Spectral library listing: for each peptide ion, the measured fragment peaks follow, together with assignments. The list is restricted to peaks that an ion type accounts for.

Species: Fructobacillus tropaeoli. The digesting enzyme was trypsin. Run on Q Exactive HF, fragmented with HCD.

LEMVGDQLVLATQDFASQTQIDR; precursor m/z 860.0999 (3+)
    72.081, 399 (imm. V)
    74.061, 143 (imm. T)
    84.045, 108 (imm. E-H2O)
    86.097, 999 (imm. L/I)
    101.071, 210 (imm. Q)
    104.053, 104 (imm. M)
    120.081, 356 (imm. F)
    145.097, 37 (int. AT-CO)
    155.081, 35 (int. AT-H2O)
    157.133, 30 (int. LA-CO)
    173.092, 53 (int. AT)
    175.119, 330 (y1)
    185.128, 87 (int. LA)
    185.166, 37 (int. LV-CO)
    212.103, 41 (int. TQ-H2O)
    213.159, 82 (int. LV)
    215.139, 290 (a2)
    216.098, 55 (int. SQ)
    230.113, 174 (int. TQ)
    235.107, 54 (int. DF-CO)
    242.150, 37 (int. QL)
    243.134, 678 (b2)
    244.093, 145 (int. DQ)
    263.103, 46 (int. DF)
    283.141, 48 (int. ATQ-H2O)
    284.198, 28 (int. VLA)
    290.145, 254 (y2)
    301.114, 81 (int. GDQ)
    301.150, 32 (int. ATQ)
    334.141, 34 (int. DFA)
    341.217, 31 (int. QLV)
    345.141, 177 (int. TQD)
    357.177, 28 (int. DQL)
    374.175, 213 (b3)
    400.181, 33 (int. VGDQ)
    403.229, 205 (y3)
    414.199, 63 (int. GDQL)
    416.177, 109 (int. ATQD)
    445.250, 43 (a4)
    473.242, 50 (b4)
    531.290, 129 (y4)
    632.336, 213 (y5)
    760.399, 41 (y6)
    847.426, 73 (y7)
    918.463, 30 (y8)
Confidence: 0.99

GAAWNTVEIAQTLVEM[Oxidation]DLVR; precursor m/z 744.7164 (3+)
    72.081, 417 (imm. V)
    74.061, 118 (imm. T)
    84.045, 91 (imm. E-H2O)
    86.097, 999 (imm. L/I)
    101.071, 221 (a2)
    102.055, 50 (imm. E)
    129.066, 154 (b2)
    159.091, 446 (imm. W)
    173.129, 23 (int. TV-CO)
    175.119, 234 (y1)
    185.129, 27 (int. IA)
    185.164, 81 (int. LV-CO)
    187.144, 105 (int. TL-CO)
    200.103, 202 (b3)
    201.123, 61 (int. TV)
    213.159, 51 (int. LV)
    215.139, 93 (int. TL)
    216.097, 62 (int. NT)
    229.118, 81 (int. VE)
    230.130, 22 (int. AW-CO)
    243.133, 34 (int. EI)
    258.122, 84 (int. AW)
    274.187, 111 (y2)
    315.165, 24 (int. NTV)
    328.187, 42 (int. DLV)
    330.166, 35 (int. TVE)
    342.203, 24 (int. VEI)
    358.187, 65 (a4)
    386.181, 58 (b4)
    387.271, 85 (y3)
    444.208, 67 (int. NTVE)
    502.299, 59 (y4)
    585.339, 42 (y5-CH4SO)
    649.332, 82 (y5)
    714.377, 62 (y6-CH4SO)
    778.375, 72 (y6)
    813.449, 43 (y7-CH4SO)
    877.443, 44 (y7)
Confidence: 0.99

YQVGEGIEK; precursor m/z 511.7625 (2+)
    72.082, 40 (imm. V)
    84.045, 35 (imm. E-H2O)
    84.081, 62 (imm. K-NH3)
    86.097, 132 (imm. L/I)
    101.071, 62 (imm. Q)
    101.108, 10 (imm. K)
    102.055, 18 (imm. E)
    129.102, 83 (y1-H2O)
    130.086, 34 (y1-NH3)
    136.076, 999 (imm. Y)
    143.118, 23 (int. GI-CO)
    147.113, 66 (y1)
    171.113, 20 (int. GI)
    187.071, 42 (int. GE)
    244.092, 43 (int. GEG)
    258.144, 75 (y2-H2O)
    264.136, 21 (a2)
    275.102, 93 (b2-NH3)
    276.155, 83 (y2)
    292.129, 250 (b2)
    343.161, 19 (int. VGEG)
    357.177, 24 (int. GEGI)
    389.238, 12 (y3)
    421.226, 13 (y8-H2O²⁺)
    428.248, 36 (y4-H2O)
    446.261, 81 (y4)
    557.292, 11 (y5-H2O)
    575.301, 16 (y5)
    632.324, 135 (y6)
    731.393, 125 (y7)
    842.432, 22 (y8-NH3)
Confidence: 0.99